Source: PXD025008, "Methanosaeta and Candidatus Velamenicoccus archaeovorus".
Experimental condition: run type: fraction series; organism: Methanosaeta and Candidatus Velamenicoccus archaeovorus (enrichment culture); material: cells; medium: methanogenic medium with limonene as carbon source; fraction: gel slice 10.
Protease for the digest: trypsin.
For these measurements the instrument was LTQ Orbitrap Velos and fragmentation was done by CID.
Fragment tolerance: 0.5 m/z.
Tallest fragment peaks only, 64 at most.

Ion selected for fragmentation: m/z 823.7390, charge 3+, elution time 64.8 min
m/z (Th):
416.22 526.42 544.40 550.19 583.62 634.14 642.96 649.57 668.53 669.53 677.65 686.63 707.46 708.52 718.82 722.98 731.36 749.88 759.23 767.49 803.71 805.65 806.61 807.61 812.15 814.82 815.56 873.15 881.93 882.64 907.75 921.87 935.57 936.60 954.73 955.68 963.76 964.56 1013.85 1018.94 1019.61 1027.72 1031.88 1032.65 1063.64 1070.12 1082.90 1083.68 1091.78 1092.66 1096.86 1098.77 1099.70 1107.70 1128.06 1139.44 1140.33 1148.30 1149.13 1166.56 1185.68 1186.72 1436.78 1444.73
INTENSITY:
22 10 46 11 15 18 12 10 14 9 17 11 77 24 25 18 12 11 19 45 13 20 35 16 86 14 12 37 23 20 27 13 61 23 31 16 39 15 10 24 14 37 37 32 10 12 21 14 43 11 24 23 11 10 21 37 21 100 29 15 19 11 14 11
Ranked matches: {"QSDLVIHAGDFTSYDLYQQIR": "confident"}
Formula: C110H165N29O36; Monoisotopic mass: 2468.1972 Da; Intensity explained: 45%; Bonds covered: 12 of 20; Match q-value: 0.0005; Measured neutral mass: 2468.195 Da
Ions assigned: y(4) (544.40), y(5) (707.46), y(7) (935.57), y(9) (1185.68), y(13)(2+) (803.71), y(15)(2+) (907.75), y(17)(2+) (1013.85), y(18)(2+) (1070.12), b(12)(2+) (642.96), b(13)(2+) (686.63), b(16)(2+) (881.93), b(17)(2+) (963.76), b(18)(2+) (1027.72), b(19)(2+) (1091.78), b(20)(2+) (1148.30), y(4)-H2O (526.42), b(16)-H2O(2+) (873.15), b(17)-H2O(2+) (954.73), y(3) or a(4) (416.22), y(5) iso1 (708.52), y(7) iso1 (936.60), y(9) iso1 (1186.72)